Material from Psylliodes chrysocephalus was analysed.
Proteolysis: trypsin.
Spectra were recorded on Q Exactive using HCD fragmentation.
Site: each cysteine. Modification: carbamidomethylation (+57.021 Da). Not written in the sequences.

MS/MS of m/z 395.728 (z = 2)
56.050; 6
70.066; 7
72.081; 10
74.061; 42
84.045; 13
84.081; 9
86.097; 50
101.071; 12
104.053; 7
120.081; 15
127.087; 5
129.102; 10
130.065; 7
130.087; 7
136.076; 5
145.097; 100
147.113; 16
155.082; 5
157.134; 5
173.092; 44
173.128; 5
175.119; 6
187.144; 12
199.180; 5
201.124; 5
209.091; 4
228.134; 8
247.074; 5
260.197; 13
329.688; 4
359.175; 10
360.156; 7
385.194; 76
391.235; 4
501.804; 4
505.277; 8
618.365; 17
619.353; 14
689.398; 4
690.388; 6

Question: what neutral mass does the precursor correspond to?
Applying (m/z − 1.00728) × 2 yields 789.441 Da.

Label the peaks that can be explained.
a2 = 145.097 | imm L/I = 86.097 | b2 = 173.092 | a1 = 74.061 | y5 = 618.365 | y1 = 147.113 | y2 = 260.197 | internal LNM = 359.175 | y1-H2O = 129.102 | imm K-NH3 = 84.081 | internal LN = 228.134 | y4 = 505.277 | y1-NH3 = 130.087 | imm M = 104.053 | b2-H2O = 155.082 | y6 = 689.398 | y3 = 391.235

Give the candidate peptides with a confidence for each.
TALNMLK
Probability correct: 99%
Alternatives: none

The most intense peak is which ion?
The peak at m/z 145.097 comes from a2, that is, the first 2 residues (TA), charge 1+, minus CO.

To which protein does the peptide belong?
Uncharacterized protein (PSYICH_LOCUS9438, A0A9P0GGM8), residues 165 to 171.

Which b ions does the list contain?
b2.

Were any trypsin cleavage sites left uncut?
Zero missed sites.